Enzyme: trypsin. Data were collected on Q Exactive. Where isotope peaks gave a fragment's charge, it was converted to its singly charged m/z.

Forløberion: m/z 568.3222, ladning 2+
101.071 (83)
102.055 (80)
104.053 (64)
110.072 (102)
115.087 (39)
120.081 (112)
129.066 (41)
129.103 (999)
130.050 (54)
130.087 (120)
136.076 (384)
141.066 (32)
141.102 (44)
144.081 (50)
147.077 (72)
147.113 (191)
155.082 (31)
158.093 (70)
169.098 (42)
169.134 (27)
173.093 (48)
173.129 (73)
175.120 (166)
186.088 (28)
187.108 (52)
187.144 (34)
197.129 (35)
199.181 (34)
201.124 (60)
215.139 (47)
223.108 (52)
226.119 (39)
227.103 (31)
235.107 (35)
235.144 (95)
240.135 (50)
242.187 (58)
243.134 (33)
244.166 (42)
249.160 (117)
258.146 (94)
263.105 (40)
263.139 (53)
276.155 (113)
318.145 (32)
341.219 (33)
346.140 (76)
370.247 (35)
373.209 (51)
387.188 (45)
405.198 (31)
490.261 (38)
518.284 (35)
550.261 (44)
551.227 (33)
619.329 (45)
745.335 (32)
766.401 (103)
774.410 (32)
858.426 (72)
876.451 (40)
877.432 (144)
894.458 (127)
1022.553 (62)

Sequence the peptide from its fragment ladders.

The precursor at m/z 568.3222 with charge 2+ has a neutral mass of 1134.630 Da.

Here is the y series, read from the C-terminus and starting from water plus a proton (19.018):
y1 147.113: +128.095 = K
y2 276.155: +129.042 = E
y3 405.198: +129.043 = E
y4 518.284: +113.086 = L/I
y5 619.329: +101.045 = T
y6 766.401: +147.072 = F
y7 894.458: +128.057 = Q
y8 1022.553: +128.095 = K
The last y ion falls 113.08 short of MH+, which corresponds to L/I

The b ions, taken from the N-terminus, build up from a proton (1.007):
b2 242.187: +241.180 = a gap consistent with K + L/I
b3 370.247: +128.060 = Q

The matching sequence is IKQFTLEEK, which has a calculated mass of 1134.628 Da. These steps cannot tell L from I.

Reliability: firm
Ion assignments:
- immonium Q, 101.071
- immonium E, 102.055
- immonium F, 120.081
- y1-H2O, 129.103
- y1-NH3, 130.087
- y1, 147.113
- b2, 242.187
- y2-H2O, 258.146
- y2, 276.155
- b3, 370.247
- y3-H2O, 387.188
- y3, 405.198
- y4, 518.284
- y5, 619.329
- y6, 766.401
- y7-H2O, 876.451
- y7-NH3, 877.432
- y7, 894.458
- y8, 1022.553